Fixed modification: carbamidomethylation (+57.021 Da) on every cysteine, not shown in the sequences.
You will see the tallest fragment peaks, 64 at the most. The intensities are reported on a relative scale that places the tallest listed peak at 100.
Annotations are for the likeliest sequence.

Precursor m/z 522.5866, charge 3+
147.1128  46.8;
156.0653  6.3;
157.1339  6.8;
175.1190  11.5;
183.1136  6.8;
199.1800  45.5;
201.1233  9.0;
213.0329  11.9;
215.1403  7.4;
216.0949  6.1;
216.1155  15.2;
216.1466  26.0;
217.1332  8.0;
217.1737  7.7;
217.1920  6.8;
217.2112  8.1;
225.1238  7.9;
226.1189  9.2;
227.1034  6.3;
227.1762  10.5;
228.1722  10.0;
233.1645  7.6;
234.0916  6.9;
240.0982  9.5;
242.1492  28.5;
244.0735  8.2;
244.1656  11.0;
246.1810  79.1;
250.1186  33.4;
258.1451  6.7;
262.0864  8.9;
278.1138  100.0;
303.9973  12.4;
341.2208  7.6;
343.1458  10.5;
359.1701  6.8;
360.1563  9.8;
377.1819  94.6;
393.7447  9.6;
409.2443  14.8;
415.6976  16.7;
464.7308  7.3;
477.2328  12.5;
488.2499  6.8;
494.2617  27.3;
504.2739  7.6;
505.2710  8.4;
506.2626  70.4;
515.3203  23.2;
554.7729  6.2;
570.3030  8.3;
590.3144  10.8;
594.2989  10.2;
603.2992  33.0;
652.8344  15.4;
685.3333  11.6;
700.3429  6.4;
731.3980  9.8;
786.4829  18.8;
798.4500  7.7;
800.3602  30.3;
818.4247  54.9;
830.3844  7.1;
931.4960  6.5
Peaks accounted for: {"147.1128": "y(1) +K", "554.7729": "y(9)++", "603.2992": "y(10)++ +P", "652.8344": "y(11)++ +V", "262.0864": "b(2) +CT", "700.3429": "y(6)-H2O", "594.2989": "y(10)-H2O++", "244.0735": "b(2)-H2O", "343.1458": "b(3)-H2O", "830.3844": "b(7)-H2O", "415.6976": "b(7)-H2O++", "234.0916": "a(2)"}
Leading candidate: CTVPFDKETGFHK
Certainty: fairly confident, 90%
PTMs: only the fixed ones
Elemental formula: C70H104N18O21S
Calculated mass: 1564.7344 Da
Matched intensity: 15%
Precursor neutral mass: 1564.738 Da
Residues whose order the peaks leave open: C1-T2, F5-H12

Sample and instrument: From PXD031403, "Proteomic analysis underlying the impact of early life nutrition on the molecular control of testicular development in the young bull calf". The specimen is from Bos taurus. The protease here was trypsin. Run on Q Exactive, fragmented with HCD.